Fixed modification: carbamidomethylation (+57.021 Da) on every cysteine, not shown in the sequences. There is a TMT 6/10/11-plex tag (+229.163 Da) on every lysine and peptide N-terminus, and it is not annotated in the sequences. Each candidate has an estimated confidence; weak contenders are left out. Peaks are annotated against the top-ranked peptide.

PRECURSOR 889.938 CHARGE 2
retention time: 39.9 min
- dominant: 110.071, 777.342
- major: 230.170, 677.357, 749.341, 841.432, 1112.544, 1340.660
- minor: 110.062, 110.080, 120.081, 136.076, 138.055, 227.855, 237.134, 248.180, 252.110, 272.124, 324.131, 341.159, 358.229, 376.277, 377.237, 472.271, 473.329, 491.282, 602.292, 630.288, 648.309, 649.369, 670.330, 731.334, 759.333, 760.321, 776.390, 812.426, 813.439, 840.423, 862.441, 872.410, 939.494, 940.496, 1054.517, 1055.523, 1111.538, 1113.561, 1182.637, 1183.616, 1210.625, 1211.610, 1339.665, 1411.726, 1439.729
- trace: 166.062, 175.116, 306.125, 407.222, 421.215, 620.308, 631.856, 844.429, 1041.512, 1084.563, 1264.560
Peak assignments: 341.159: y3 | 377.237: b1 | 491.282: b2 | 677.357: b3 | 840.423: b4 | 939.494: b5 | 1054.517: b6 | 1111.538: b7 | 1210.625: b8 | 1339.665: b9 | 324.131: y3-NH3 | 649.369: a3 | 812.426: a4 | 272.124: int(VDG) | 110.071: H immonium | 120.081: F immonium | 136.076: Y immonium | 230.170: tag ion
Peptide: FNWYVDGVEVHNA
Match confidence: 99%
PTMs: only the fixed ones | Molecular formula: C80[13C]4H116N19[15N]O23 | Intensity explained: 41% | Backbone bonds with an ion: 10 of 12 | Termini: one end was not made by the enzyme | Stretches of unproven order: H11-A13

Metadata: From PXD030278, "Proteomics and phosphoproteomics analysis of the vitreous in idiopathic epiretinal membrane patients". Sample organism: Homo sapiens. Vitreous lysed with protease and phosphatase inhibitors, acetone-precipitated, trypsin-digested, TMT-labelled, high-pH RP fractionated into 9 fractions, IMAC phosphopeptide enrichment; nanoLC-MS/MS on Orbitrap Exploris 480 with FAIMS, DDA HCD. Sample conditions: material: vitreous humor. Digestion: trypsin. Fragment spectra were generated by HCD and measured on Orbitrap Exploris 480.